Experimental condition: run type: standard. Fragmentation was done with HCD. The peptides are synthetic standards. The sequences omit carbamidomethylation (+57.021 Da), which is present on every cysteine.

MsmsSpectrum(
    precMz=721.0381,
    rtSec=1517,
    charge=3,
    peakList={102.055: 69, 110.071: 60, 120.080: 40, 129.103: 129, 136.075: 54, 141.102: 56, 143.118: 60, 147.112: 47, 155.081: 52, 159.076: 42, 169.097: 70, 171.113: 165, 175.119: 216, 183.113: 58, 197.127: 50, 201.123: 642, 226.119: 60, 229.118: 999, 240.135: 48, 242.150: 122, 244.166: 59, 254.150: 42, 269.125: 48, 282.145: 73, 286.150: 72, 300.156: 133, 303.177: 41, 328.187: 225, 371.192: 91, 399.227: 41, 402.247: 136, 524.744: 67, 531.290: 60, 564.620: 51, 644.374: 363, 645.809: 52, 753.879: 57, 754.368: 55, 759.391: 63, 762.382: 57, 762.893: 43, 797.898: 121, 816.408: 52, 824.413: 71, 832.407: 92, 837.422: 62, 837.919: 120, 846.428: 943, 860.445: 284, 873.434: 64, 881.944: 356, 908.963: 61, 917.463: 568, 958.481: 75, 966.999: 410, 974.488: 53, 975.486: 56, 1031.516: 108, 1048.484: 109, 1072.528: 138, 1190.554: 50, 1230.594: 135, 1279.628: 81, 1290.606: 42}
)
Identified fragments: y1 (175.119); y2 (303.177); y3 (402.247); y4 (531.290); y5 (644.374); y7 (860.445); y9 (1072.528); y11 (1230.594); y13++ (762.382); y14++ (797.898); y15++ (846.428); y16++ (881.944); y17++ (917.463); y18++ (966.999); y19++ (1031.516); b2 (229.118); b3 (328.187); b4 (399.227); y2-NH3 (286.150); y15-H2O++ (837.422); y15-NH3++ (837.919); y16-NH3++ (873.434); y18-NH3++ (958.481); a2 (201.123); AP-CO internal (141.102); VA-CO internal (143.118); GT internal (159.076); AP internal (169.097); VA internal (171.113); AAP internal (240.135); VAA internal (242.150); EVA-H2O internal (282.145); EVA internal (300.156); EVAA internal (371.192); immonium E (102.055); immonium H (110.071)
Ranking: {"VEVAAPAHRGTPDTDLEVQR": "99%"}
Formula: C91H149N29O32; Intensity explained: 81%